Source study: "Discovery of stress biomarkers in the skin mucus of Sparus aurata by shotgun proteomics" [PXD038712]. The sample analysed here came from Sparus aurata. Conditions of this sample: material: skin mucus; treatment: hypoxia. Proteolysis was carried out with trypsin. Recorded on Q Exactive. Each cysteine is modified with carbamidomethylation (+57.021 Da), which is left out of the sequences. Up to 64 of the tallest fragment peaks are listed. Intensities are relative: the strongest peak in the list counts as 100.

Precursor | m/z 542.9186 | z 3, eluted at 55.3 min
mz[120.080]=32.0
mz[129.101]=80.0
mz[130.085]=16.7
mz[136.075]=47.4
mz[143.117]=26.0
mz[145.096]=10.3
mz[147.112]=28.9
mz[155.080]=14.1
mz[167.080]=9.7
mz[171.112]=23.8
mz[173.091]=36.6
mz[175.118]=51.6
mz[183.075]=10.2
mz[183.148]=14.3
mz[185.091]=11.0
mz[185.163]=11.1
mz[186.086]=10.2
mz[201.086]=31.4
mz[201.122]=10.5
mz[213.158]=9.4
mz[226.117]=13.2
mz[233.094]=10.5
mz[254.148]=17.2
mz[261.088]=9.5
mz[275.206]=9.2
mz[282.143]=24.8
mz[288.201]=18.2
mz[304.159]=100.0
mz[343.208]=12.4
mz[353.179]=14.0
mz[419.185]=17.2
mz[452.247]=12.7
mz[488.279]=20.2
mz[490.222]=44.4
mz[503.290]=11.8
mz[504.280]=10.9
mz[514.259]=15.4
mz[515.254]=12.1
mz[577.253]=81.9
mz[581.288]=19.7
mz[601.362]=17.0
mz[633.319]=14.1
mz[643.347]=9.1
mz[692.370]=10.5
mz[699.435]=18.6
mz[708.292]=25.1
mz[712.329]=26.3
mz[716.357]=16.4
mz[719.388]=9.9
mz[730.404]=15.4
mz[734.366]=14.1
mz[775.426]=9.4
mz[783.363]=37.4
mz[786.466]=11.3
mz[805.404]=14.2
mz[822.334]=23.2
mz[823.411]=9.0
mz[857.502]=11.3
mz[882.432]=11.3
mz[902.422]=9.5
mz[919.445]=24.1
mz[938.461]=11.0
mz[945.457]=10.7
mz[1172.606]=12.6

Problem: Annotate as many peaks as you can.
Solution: 304.159 = y2+; 577.253 = y5+; 175.118 = y1+; 490.222 = y4+; 120.080 = Imm-F; 708.292 = y6+; 919.445 = b8+; 822.334 = y7+; 419.185 = y3+; 716.357 = b6-H2O+; 805.404 = b7+; 734.366 = b6+; 633.319 = b5+; 504.280 = b4+; 902.422 = b8-NH3+

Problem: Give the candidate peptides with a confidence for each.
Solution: KFLDETANMSADER, probability 0.99
Looks chimeric with: EAVAMESFAK, charge 2, m/z 541.76; its peaks: 147.112 = y1+; 201.086 = b2+; 452.247 = y4+; 581.288 = y5+; 712.329 = y6+; 783.363 = y7+; 882.432 = y8+